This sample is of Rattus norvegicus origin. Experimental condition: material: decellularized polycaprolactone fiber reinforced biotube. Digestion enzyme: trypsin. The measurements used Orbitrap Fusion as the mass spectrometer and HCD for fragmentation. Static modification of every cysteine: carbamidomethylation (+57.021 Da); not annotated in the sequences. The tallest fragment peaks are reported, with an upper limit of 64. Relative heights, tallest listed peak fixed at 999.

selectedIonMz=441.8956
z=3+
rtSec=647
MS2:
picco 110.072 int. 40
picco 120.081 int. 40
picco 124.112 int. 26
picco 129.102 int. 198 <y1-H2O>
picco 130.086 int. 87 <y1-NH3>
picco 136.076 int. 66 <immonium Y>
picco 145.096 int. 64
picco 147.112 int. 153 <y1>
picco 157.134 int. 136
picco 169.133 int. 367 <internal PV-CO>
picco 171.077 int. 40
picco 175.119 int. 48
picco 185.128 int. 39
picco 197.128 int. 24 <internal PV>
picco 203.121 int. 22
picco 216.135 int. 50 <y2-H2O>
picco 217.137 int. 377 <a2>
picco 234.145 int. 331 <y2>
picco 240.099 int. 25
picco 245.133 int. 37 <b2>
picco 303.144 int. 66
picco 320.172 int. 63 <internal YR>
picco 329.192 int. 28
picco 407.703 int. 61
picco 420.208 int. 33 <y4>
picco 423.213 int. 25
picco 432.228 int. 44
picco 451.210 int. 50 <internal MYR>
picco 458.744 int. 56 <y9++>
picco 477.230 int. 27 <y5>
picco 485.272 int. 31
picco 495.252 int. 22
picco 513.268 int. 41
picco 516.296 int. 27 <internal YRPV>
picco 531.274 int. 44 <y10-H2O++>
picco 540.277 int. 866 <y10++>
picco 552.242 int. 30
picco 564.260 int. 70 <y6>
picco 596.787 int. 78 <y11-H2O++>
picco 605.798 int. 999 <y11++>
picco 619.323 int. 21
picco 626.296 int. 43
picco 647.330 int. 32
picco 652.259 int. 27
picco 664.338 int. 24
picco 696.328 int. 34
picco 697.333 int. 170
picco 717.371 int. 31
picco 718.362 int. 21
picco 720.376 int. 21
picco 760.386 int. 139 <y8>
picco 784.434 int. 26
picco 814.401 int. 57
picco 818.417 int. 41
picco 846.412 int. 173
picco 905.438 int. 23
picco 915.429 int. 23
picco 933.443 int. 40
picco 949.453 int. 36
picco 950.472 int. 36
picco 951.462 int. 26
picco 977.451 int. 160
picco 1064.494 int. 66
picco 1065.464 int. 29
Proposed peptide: IMYRPVSGGESK
Match confidence: very strong
Competing matches: n/a
Elemental formula: C57H94N16O18S
Theoretical neutral mass: 1322.6653 Da
Error: -0.2 ppm
Protein's organism: Rattus norvegicus
Residues the ladder does not order: P5-V6, G9-E10